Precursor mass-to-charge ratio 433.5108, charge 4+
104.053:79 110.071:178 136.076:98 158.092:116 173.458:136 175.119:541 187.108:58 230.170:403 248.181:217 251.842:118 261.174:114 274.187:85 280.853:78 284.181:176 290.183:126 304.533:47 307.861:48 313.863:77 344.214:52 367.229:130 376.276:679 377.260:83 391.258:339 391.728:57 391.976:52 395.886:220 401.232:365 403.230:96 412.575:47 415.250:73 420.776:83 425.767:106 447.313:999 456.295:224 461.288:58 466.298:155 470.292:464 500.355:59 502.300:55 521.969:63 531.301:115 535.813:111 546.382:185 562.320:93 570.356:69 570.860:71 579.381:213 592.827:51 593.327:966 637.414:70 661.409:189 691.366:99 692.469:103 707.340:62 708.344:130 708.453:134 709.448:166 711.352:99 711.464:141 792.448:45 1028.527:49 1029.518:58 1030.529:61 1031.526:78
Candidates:
* [+229.1629]-K[+229.1629]GHSAMDVAK[+229.1629] - very high
Chemical formula: C67[13C]12H134N17[15N]3O20S
Intensity explained: 51%
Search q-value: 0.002
From protein: Ankyrin repeat and EF-hand domain-containing protein 1 (ANKEF1, Q9NU02)
Protein's organism: Homo sapiens
Precursor neutral mass: 1730.014 Da
Assignments: 376.276 is y1 | 447.313 is y2 | 546.382 is y3 | 661.409 is y4 | 792.448 is y5 | 391.258 is b3^2 | 261.174 is b3^3 | 290.183 is b4^3 | 470.292 is b5^2 | 313.863 is b5^3 | 535.813 is b6^2 | 593.327 is b7^2 | 395.886 is b7^3 | 425.767 is b4-H2O^2 | 461.288 is b5-H2O^2 | 104.053 is imm M | 110.071 is imm H | 230.170 is cleaved tag

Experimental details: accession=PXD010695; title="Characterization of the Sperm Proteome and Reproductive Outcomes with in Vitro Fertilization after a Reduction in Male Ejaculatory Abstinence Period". The biological material was derived from Homo sapiens. Sample conditions: material: sperm from semen; clinical group: normal. Digestion of the proteins employed trypsin. Fragmentation by HCD; spectra measured on Orbitrap Fusion.